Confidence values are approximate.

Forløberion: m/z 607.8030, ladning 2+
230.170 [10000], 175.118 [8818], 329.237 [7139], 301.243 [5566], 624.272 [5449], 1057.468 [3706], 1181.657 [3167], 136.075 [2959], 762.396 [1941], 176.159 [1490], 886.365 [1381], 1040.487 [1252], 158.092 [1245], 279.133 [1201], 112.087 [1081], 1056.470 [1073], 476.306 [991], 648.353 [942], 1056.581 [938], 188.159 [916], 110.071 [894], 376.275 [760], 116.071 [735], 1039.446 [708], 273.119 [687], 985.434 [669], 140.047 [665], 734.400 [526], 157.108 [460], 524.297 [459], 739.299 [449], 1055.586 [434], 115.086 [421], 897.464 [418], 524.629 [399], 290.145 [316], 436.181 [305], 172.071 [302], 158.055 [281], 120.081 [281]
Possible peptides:
1. (+229.16)-VFDGNYDR - 0.99
Modified residues: a TMT 6/10/11-plex tag on the N-terminus
Formula: C51[13C]4H80N13[15N]O17
Theoretical neutral mass: 1213.5930 Da
Mass error: -1.3 ppm
Explained intensity: 73%
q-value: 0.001
Protein match: F5/8 type C domain-containing protein (NEMVEDRAFT_v1g40600, A7SJQ3)
Protein's organism: Nematostella vectensis
Assigned peaks: 230.170 is tag ion, 175.118 is y1, 329.237 is b1, 301.243 is a1, 624.272 is y5, 136.075 is Imm-Y, 762.396 is b5, 886.365 is y7, 1040.487 is b7, 158.092 is y1-NH3, 112.087 is Imm-R-NH3, 476.306 is b2, 648.353 is b4, 273.119 is y2-NH3, 734.400 is a5, 157.108 is y1-H2O, 739.299 is y6, 290.145 is y2, 436.181 is y3-NH3, 172.071 is int(GN), 120.081 is Imm-F

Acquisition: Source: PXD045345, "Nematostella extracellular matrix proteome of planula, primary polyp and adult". Taxonomy: Nematostella vectensis. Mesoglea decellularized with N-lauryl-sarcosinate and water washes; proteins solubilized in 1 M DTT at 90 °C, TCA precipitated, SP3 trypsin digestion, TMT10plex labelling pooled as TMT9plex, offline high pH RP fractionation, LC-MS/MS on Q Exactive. The proteins were cleaved with trypsin. The measurements were made on Q Exactive.